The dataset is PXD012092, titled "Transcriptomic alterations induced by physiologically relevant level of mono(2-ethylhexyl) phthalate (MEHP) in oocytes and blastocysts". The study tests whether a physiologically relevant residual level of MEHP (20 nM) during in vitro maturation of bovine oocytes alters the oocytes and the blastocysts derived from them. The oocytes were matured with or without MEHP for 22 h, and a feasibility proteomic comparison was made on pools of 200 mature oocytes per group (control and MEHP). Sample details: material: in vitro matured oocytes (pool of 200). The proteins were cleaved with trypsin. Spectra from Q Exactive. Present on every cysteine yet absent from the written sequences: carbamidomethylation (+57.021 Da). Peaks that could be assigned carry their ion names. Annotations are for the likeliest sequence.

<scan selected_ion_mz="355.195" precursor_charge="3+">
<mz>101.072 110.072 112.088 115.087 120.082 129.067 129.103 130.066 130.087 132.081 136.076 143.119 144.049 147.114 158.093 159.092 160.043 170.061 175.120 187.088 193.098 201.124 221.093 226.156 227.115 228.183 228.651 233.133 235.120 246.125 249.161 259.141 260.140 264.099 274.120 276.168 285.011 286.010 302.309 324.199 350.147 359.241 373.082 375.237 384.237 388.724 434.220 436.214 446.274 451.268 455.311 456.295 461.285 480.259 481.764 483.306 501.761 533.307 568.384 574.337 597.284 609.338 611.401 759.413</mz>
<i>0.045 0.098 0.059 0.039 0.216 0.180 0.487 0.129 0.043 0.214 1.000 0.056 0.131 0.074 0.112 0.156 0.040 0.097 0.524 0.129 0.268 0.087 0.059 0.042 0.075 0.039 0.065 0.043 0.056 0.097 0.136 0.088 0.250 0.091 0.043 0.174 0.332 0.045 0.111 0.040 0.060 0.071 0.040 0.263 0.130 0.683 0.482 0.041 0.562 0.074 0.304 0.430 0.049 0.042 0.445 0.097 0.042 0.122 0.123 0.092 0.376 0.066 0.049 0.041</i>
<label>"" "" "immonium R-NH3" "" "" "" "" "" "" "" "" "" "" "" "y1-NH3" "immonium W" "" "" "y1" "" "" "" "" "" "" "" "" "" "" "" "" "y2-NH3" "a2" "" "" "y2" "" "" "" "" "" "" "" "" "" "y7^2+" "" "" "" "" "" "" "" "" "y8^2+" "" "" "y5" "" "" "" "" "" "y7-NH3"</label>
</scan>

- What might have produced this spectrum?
  TWSRGSITR [0.99]

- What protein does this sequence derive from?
  Zona pellucida sperm-binding protein 4 (ZP4, Q9BH11), residues 267 to 275.